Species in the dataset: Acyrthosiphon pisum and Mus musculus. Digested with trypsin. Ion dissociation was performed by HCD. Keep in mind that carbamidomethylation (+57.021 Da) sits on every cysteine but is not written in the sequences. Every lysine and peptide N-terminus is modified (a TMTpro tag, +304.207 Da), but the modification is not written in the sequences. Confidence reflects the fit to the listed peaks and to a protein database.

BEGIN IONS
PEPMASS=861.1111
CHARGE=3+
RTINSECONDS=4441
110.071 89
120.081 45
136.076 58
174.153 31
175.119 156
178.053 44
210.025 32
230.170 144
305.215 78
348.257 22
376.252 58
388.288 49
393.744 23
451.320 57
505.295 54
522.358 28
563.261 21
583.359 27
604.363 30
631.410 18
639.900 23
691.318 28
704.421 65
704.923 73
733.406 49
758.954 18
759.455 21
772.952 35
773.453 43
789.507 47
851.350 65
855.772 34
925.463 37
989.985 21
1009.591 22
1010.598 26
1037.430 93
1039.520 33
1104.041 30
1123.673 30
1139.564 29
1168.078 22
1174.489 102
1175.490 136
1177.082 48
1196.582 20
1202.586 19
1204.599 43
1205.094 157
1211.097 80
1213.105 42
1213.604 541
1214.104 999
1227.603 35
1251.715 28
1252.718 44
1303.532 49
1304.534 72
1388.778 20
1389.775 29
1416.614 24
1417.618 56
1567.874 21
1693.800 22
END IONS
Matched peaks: y1 at 175.119 | y4 at 563.261 | y5 at 691.318 | y6 at 851.350 | y7 at 1037.430 | y8 at 1174.489 | y9 at 1303.532 | y10 at 1416.614 | b1 at 376.252 | b2 at 505.295 | b3 at 604.363 | b4 at 733.406 | b5++ at 583.359 | b6++ at 639.900 | b7++ at 704.421 | b8++ at 772.952 | a1 at 348.257 | Imm-H at 110.071 | tag ion at 305.215 | b7++ M+1 at 704.923 | b8++ M+1 at 773.453 | y8 M+1 at 1175.490 | y9 M+1 at 1304.534
Top hit: AEVEKLEHWCQQMER (very high)
Modified residues: only the fixed ones
Chemical formula: C99[13C]14H179N27[15N]4O33S2
Monoisotopic mass: 2580.3074 Da
Explained intensity: 31%
Bonds covered: 12 of 14
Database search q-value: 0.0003
Source protein: Disks large-associated protein 3 (Dlgap3, Q6PFD5)
Position in protein: 802-816
Protein's organism: Mus musculus
Precursor neutral mass: 2580.311 Da